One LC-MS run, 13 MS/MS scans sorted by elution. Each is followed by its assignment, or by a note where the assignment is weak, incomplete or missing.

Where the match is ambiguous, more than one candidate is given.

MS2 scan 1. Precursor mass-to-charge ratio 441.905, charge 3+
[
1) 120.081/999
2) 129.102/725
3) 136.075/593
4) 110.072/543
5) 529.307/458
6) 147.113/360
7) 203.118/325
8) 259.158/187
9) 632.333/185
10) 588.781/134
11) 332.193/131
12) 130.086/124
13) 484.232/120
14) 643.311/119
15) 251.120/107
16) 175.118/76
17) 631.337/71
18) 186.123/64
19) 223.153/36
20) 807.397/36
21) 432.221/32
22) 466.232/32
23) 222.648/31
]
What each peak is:
147.113  y1 +K
332.193  y3 +GQ
259.158  y5++ +GK
632.333  y6 +D
529.307  b5
807.397  b7 +YD
129.102  y1-H2O
130.086  y1-NH3
136.075  immonium Y
ID: TRTLGYDGKGQK
Confidence: 90%
Explained intensity: 51%
Bonds covered: 5 of 11

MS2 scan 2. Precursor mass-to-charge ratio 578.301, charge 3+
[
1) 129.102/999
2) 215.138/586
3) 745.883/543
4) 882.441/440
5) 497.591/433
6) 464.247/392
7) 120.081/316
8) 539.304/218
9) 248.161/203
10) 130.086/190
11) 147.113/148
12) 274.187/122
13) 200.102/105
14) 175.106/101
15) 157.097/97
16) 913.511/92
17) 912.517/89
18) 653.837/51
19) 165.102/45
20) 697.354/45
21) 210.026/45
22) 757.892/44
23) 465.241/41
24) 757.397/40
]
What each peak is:
147.113  y1 +K
248.161  y2 +T
464.247  y8++
653.837  y11++ +HLE
697.354  y12++ +S
465.241  y12+++
745.883  y13++ +P
497.591  y13+++
129.102  y1-H2O
130.086  y1-NH3
215.138  a2
ID: ELPSHLEPRPEAETK
Confidence: 90%
Explained intensity: 67%
Bonds covered: 6 of 14

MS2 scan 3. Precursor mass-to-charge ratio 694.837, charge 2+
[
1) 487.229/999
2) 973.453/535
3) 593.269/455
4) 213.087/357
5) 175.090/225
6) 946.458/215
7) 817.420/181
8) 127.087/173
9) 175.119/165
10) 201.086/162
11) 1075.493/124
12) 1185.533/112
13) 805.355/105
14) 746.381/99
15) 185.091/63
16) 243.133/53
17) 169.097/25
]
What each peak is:
175.119  y1 +R
746.381  y6
817.420  y7 +A
946.458  y8 +E
1075.493  y9 +E
201.086  b2 +EA
ID: EALEEANSQLER
Confidence: 99%
Explained intensity: 23%
Bonds covered: 6 of 11

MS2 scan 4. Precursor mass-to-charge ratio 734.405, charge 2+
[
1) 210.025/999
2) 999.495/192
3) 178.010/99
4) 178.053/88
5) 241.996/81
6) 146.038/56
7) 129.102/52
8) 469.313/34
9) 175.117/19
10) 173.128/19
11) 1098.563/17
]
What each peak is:
175.117  y1 +R
999.495  y9
1098.563  y10 +V
469.313  b4
ID: KLQVPAHLGYGER
Confidence: 90%
Explained intensity: 16%
Bonds covered: 3 of 12

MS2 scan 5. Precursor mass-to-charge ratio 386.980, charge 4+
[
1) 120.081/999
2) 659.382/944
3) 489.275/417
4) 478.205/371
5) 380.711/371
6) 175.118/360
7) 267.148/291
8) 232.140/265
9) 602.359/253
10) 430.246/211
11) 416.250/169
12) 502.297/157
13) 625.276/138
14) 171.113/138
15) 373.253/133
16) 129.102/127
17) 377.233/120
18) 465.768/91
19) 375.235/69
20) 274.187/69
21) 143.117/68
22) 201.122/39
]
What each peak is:
175.118  y1 +R
274.187  y2 +V
373.253  y3 +V
502.297  y4 +E
659.382  y12++
380.711  b7++
430.246  b8++ +V
465.768  b9++ +A
143.117  int(LG-CO)
171.113  int(LG)
ID: ARPHQLGVALEVVR
Confidence: 99%
Explained intensity: 44%
Bonds covered: 8 of 13

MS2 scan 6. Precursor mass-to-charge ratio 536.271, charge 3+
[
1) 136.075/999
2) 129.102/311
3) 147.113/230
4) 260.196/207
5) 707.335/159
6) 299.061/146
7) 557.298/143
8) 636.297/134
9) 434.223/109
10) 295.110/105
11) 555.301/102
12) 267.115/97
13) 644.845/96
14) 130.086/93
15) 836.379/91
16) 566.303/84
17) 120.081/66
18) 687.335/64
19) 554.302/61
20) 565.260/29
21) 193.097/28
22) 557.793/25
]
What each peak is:
147.113  y1 +K
434.223  y4 +TGE
565.260  y5 +M
636.297  y6 +A
707.335  y7 +A
836.379  y8 +E
129.102  y1-H2O
130.086  y1-NH3
ID: EKSIEALEAAMTGEK
Confidence: 90%
Explained intensity: 34%
Bonds covered: 6 of 14

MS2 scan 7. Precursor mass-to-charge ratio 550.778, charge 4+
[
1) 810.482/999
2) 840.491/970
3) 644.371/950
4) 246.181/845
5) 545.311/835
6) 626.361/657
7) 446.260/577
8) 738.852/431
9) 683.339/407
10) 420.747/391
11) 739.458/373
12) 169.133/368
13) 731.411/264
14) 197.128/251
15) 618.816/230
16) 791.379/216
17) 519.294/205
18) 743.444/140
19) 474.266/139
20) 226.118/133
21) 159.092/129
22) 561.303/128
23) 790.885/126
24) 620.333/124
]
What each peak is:
246.181  y2 +VK
446.260  y4 +AE
731.411  y6 +WV
561.303  y9++ +FDK
618.816  y10++ +D
683.339  y11++ +E
790.885  y13++ +SQ
519.294  b5
620.333  b6 +T
738.852  y12-NH3++
159.092  immonium W
ID: FKATATSQEDFDKWVAEVK
Confidence: 90%
Explained intensity: 35%
Bonds covered: 8 of 18

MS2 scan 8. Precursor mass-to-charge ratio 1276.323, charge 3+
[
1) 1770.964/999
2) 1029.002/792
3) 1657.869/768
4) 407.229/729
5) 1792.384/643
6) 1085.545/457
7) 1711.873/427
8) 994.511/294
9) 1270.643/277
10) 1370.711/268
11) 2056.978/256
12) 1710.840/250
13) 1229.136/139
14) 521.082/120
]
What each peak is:
407.229  y3 +YPK
1370.711  y11
2056.978  y17
1029.002  y17++
1085.545  y18++ +I
994.511  b9
1657.869  b16
1770.964  b17 +I
1229.136  b23++
1710.840  b31++
1792.384  b32++ +Y
1270.643  prec-NH3+++
ID: AFYLAQSGRPGPVVVDIPKDMTNPAEKFEYVYPK
Confidence: 60%

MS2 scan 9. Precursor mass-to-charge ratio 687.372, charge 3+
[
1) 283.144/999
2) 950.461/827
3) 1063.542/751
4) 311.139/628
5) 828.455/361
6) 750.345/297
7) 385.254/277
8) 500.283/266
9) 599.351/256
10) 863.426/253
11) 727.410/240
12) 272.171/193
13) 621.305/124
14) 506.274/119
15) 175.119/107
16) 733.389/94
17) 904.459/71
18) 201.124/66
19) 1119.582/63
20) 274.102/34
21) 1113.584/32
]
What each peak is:
175.119  y1 +R
272.171  y2 +P
385.254  y3 +L
500.283  y4 +D
599.351  y5 +V
727.410  y6 +Q
828.455  y7 +T
1113.584  y10 +GDI
733.389  b8
1119.582  b12
274.102  int(TGD)
ID: IGFGSTAVITGDITQVDLPR
Confidence: 99%
Explained intensity: 32%
Bonds covered: 10 of 19
Likely also present: FYLSLEDSLMR/2 at m/z 687.34, with b2 311.139, y4 506.274, y5 621.305, y6 750.345, y7 863.426, y8 950.461, y9 1063.542

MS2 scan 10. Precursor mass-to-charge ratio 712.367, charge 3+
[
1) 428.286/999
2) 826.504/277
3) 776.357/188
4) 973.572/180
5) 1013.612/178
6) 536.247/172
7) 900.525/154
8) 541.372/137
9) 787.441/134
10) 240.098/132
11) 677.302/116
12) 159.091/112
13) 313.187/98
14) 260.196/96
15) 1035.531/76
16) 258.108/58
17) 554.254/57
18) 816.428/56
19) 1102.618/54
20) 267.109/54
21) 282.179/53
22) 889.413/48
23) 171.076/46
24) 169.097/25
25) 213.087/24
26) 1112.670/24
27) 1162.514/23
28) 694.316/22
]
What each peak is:
260.196  y2 +LK
428.286  y4 +PA
541.372  y5 +I
826.504  y8 +DGL
973.572  y9 +F
1102.618  y10 +E
677.302  b5
1162.514  b9
169.097  int(PA)
240.098  int(EQ-H2O)
258.108  int(EQ)
282.179  int(IPA)
159.091  immonium W
ID: TKC(cam)TWVEQEFDGLIPALK
Confidence: 90%
Explained intensity: 63%
Bonds covered: 7 of 17

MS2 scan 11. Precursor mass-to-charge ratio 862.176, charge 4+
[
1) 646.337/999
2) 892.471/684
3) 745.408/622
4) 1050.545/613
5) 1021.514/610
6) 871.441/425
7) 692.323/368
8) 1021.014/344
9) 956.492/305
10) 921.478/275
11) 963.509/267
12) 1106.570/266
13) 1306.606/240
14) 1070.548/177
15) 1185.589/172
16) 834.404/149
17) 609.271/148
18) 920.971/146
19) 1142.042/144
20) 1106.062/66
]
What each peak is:
646.337  y6
745.408  y7 +V
892.471  y8 +F
963.509  y9 +A
1050.545  y10 +S
871.441  y18++
920.971  y19++ +V
956.492  y20++ +A
1021.014  y21++ +E
1070.548  y22++ +V
1106.062  y23++ +A
692.323  b7
834.404  b9 +AA
1306.606  b15
1142.042  b26++
921.478  y19++ isotope
1021.514  y21++ isotope
ID: TTGFDAVAAEGGSAAVEAVGAAHNAGISAFVGEELAK
Confidence: 90%
Explained intensity: 92%
Bonds covered: 14 of 36

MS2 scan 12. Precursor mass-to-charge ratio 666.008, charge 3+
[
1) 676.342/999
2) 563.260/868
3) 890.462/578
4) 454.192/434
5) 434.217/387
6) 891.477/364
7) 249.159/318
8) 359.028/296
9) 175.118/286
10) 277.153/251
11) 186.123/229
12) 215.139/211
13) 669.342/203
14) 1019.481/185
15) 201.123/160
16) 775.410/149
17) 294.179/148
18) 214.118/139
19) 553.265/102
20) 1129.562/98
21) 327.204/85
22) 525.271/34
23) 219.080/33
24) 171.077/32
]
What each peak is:
175.118  y1 +R
434.217  y3 +VC(cam)
563.260  y4 +E
676.342  y5 +L
775.410  y6 +V
1019.481  y8 +ED
277.153  b2 +LY
553.265  b4 +FE
249.159  a2
525.271  a4
215.139  int(LT)
669.342  int(PLTLED)
ID: LYFEPLTLEDVLEVC(cam)R
Confidence: 99%
Explained intensity: 61%
Bonds covered: 8 of 15

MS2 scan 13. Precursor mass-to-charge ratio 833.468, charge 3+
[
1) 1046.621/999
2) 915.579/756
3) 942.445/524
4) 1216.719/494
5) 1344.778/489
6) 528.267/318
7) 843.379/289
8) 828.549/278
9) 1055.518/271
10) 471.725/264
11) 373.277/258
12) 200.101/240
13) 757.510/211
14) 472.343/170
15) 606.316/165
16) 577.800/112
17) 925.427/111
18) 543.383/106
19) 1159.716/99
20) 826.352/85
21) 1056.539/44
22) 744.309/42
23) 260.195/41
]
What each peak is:
260.195  y2 +LK
373.277  y3 +L
472.343  y4 +V
543.383  y5 +A
757.510  y7 +TL
828.549  y8 +A
915.579  y9 +S
1046.621  y10 +M
1159.716  y11 +I
1216.719  y12 +G
1344.778  y14 +GA
200.101  b2 +AQ
744.309  b7
843.379  b8 +V
942.445  b9 +V
1055.518  b10 +L
826.352  b8-NH3
925.427  b9-NH3
ID: AQNESVDVVLVGAGIMSATLAVLLK
Confidence: 99%
Explained intensity: 86%
Bonds covered: 16 of 24

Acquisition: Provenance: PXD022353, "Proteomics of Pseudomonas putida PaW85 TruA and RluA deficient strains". The sample is from Pseudomonas putida KT2440. Sample details: strain: PaW85 (KT2440 isogenic); material: whole cells; genotype: wild type; medium: M9 glucose + casamino acids; time: mid-log phase. The sample was digested using trypsin. Instrument used: LTQ Orbitrap XL.